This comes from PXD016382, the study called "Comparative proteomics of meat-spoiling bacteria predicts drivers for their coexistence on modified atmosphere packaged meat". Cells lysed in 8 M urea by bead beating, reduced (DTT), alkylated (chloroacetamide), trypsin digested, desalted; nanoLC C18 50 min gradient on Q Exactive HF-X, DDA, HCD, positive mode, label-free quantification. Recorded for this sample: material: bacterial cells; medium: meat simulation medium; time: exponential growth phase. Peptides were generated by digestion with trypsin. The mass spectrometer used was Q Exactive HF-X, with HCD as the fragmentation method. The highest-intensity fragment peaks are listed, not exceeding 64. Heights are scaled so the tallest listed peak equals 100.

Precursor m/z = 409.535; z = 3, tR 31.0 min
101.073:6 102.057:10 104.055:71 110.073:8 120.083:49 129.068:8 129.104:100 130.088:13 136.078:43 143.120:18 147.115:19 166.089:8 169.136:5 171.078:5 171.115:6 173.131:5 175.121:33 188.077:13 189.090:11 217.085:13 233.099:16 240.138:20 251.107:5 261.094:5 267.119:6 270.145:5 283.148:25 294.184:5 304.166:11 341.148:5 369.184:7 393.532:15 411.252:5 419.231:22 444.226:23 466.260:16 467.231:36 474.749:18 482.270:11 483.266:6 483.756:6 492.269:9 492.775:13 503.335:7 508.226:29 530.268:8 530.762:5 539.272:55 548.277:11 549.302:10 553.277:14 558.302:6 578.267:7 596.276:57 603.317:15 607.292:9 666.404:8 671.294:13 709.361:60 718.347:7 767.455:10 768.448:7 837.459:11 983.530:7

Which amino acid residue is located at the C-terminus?
R = arginine.

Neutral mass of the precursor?
Taking the proton mass 1.00728 off the m/z and then multiplying by 3 gives 1225.583 Da.

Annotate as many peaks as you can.
immonium E: 102.057
immonium M: 104.055
immonium Y: 136.078
y1: 175.121
a2: 233.099
b4-NH3(2+): 251.107
b2: 261.094
y2: 304.166
y6(2+): 419.231
y3: 467.231
y7-H2O(2+): 474.749
y7(2+): 483.756
y8-H2O(2+): 539.272
y8(2+): 548.277
y4-H2O: 578.267
y4: 596.276
y5: 709.361
y6: 837.459

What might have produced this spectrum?
#1 MEEKLEYER (0.99)

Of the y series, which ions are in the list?
y1, y2, y3, y4, y5, y6, y7 and y8.

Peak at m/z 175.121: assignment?
The peak at m/z 175.121 is the ion y1, which here means the last residue (R), charge 1+.